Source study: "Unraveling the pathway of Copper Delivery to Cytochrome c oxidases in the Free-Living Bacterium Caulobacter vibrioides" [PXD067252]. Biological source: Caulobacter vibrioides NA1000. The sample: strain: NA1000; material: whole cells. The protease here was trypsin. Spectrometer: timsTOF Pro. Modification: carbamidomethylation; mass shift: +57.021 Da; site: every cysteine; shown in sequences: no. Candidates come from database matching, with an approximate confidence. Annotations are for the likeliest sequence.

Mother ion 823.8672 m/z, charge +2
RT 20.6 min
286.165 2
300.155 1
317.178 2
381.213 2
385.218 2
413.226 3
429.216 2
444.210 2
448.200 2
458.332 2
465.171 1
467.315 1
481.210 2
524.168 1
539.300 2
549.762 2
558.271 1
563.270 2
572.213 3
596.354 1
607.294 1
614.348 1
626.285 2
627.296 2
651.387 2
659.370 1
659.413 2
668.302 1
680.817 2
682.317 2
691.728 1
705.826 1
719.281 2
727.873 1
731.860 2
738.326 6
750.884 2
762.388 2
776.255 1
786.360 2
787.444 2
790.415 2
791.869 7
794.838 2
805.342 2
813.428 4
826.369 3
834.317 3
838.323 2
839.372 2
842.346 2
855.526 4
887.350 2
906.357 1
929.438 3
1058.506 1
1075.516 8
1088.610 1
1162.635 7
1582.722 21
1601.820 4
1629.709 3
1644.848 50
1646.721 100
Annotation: 413.23 [y3+], 572.21 [b5+], 719.28 [b6+], 791.87 [precursor-CH4SO++], 813.43 [y7+], 1075.52 [y9+], 1646.72 [precursor+]
Candidates: {"TADM[+15.9949]HFDAETVTHR": 0.90}
Modified residues: oxidation on M4 | Chemical formula: C68H103N21O25S | Backbone bonds with an ion: 4 of 13 | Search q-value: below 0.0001 | Source protein: S-adenosylmethionine-dependent methyltransferase (CCNA_00065, A0A0H3C5V4) | Observed mass: 1645.720 Da | Order not fixed by the main ion series: T1-H5, A8-V11, T12-R14